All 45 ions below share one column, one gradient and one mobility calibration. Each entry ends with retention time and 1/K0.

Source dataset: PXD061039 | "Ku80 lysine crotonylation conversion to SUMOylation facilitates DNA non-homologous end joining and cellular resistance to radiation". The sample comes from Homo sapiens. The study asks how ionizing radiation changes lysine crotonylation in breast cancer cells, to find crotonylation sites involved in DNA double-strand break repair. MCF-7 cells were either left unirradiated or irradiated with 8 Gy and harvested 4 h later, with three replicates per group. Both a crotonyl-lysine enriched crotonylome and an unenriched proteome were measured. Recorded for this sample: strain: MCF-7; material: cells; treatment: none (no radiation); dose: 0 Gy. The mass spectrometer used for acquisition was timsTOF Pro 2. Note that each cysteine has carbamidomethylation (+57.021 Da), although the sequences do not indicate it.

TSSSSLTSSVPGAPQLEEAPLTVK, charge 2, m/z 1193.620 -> 1/K0 1.288, RT 55.8 min
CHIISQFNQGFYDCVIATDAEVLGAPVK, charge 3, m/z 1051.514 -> 1/K0 1.089, RT 78.5 min
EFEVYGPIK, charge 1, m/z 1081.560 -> 1/K0 1.333, RT 35.7 min
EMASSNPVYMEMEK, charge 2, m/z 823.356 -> 1/K0 1.053, RT 33.6 min
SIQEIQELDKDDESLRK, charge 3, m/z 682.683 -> 1/K0 0.932, RT 25.7 min
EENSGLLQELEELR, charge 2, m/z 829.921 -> 1/K0 1.076, RT 70.3 min
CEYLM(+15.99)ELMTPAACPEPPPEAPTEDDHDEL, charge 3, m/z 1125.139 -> 1/K0 1.079, RT 68.2 min
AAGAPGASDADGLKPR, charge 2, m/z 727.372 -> 1/K0 1.048, RT 8.4 min
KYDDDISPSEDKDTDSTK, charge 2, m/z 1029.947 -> 1/K0 1.166, RT 6.7 min
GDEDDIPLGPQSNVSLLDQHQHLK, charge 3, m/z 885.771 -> 1/K0 0.993, RT 43.3 min
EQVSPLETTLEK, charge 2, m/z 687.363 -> 1/K0 0.987, RT 30.4 min
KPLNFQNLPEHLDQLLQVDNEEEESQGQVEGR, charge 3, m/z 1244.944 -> 1/K0 1.138, RT 67.9 min
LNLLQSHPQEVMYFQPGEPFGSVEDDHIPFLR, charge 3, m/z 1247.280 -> 1/K0 1.140, RT 78.9 min
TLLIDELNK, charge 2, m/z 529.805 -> 1/K0 0.888, RT 42.2 min
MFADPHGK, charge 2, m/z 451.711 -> 1/K0 0.796, RT 4.2 min
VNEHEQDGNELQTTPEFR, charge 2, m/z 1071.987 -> 1/K0 1.160, RT 19.4 min
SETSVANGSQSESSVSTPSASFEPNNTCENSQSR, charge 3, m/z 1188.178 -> 1/K0 1.067, RT 26.6 min
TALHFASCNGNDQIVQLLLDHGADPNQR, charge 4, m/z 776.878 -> 1/K0 0.987, RT 64.0 min
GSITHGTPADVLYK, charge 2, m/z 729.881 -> 1/K0 1.043, RT 23.3 min
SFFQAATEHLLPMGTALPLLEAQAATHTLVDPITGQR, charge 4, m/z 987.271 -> 1/K0 1.215, RT 85.6 min
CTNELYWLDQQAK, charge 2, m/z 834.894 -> 1/K0 1.077, RT 46.0 min
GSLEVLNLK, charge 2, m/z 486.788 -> 1/K0 0.842, RT 37.1 min
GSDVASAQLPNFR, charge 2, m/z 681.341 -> 1/K0 0.973, RT 33.5 min
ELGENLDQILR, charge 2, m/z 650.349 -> 1/K0 0.920, RT 51.7 min
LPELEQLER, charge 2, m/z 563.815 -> 1/K0 0.892, RT 36.2 min
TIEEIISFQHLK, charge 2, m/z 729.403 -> 1/K0 1.034, RT 47.9 min
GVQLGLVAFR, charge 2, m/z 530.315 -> 1/K0 0.916, RT 52.5 min
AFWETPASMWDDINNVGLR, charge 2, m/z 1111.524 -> 1/K0 1.228, RT 81.1 min
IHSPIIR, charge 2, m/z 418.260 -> 1/K0 0.819, RT 20.9 min
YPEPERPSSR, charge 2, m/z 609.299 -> 1/K0 0.904, RT 6.1 min
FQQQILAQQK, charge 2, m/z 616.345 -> 1/K0 0.931, RT 15.2 min
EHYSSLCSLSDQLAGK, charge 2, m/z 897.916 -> 1/K0 1.118, RT 33.5 min
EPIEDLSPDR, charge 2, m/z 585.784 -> 1/K0 0.899, RT 21.6 min
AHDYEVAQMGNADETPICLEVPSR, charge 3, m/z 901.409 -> 1/K0 0.979, RT 49.9 min
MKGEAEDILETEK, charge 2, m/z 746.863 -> 1/K0 1.021, RT 18.0 min
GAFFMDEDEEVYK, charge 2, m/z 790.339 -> 1/K0 1.062, RT 47.8 min
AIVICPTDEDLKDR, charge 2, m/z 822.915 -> 1/K0 1.102, RT 27.1 min
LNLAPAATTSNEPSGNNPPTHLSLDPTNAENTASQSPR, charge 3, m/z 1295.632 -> 1/K0 1.145, RT 45.0 min
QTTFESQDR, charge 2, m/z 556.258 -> 1/K0 0.872, RT 4.1 min
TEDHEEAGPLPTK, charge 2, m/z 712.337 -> 1/K0 0.992, RT 7.4 min
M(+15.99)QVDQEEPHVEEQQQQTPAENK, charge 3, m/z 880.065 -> 1/K0 0.949, RT 9.5 min
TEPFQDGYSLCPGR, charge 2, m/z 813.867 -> 1/K0 1.043, RT 36.2 min
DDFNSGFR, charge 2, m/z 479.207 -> 1/K0 0.818, RT 16.8 min
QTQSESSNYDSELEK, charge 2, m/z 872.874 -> 1/K0 1.077, RT 10.3 min
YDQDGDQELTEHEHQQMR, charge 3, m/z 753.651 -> 1/K0 0.931, RT 9.0 min